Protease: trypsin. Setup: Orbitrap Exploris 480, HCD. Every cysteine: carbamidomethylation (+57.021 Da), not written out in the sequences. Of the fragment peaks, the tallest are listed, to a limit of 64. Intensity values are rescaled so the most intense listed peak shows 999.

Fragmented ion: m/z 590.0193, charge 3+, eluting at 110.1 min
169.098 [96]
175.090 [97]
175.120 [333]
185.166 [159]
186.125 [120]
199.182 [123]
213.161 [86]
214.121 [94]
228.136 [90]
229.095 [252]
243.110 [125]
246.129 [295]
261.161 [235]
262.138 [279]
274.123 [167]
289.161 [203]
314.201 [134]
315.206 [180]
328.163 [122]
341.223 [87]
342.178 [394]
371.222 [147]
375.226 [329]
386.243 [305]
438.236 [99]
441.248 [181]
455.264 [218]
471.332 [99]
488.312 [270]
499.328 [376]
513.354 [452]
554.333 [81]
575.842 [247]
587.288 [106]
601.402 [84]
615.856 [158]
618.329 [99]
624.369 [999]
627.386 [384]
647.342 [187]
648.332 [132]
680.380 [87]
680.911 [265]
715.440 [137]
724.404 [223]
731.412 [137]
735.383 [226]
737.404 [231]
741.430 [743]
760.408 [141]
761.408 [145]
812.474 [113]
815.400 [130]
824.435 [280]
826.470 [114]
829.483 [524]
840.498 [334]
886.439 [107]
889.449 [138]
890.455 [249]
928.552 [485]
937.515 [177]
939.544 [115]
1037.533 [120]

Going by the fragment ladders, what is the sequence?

Charge 3+ and m/z 590.0193 put the neutral mass of the precursor at 1767.036 Da.

From the C-terminus, the y series, with water plus one proton (19.018) as its origin:
y2 262.138: +243.120 = a gap that may be D + K, or G + W, or R + S (this step gives no order)
y3 375.226: +113.088 = L/I
y4 488.312: +113.086 = L/I
y5 601.402: +113.090 = L/I
y6 715.440: +114.038 = N
y7 829.483: +114.043 = N
y8 928.552: +99.069 = V
Last y ion to MH+: 839.49 = an unassigned stretch

b series, read from the N-terminus, starting from a proton (1.007):
b2 186.125: +185.118 = a gap that may be G + K (this step gives no order)
b4 386.243: +200.118 = a gap that may be L/I + S, or T + V (this step gives no order)
b5 499.328: +113.085 = L/I
b6 627.386: +128.058 = Q
b7 741.430: +114.044 = N
b8 840.498: +99.068 = V

The steps fix <185.118><200.118>LQNVVNNLLL<243.120>, where a mass stands for residues that they leave open. L = Leu or Ile.

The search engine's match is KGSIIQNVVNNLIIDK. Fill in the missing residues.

- KG: calculated 185.116, observed 185.118
- SI: calculated 200.116, observed 200.118
- DK: calculated 243.122, observed 243.120
The peptide's calculated mass is 1767.025 Da.

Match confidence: very strong
Peak annotations:
y2: 262.138
y3: 375.226
y4: 488.312
y5: 601.402
y6: 715.440
y7: 829.483
y8: 928.552
b2: 186.125
b4: 386.243
b5: 499.328
b6: 627.386
b6 2+: 314.201
b7: 741.430
b7 2+: 371.222
b8: 840.498
b2-NH3: 169.098
b7-NH3: 724.404
a5: 471.332
internal-VNN: 328.163
internal-NLI: 341.223
internal-QNV: 342.178
internal-QNVV: 441.248
internal-IQNV: 455.264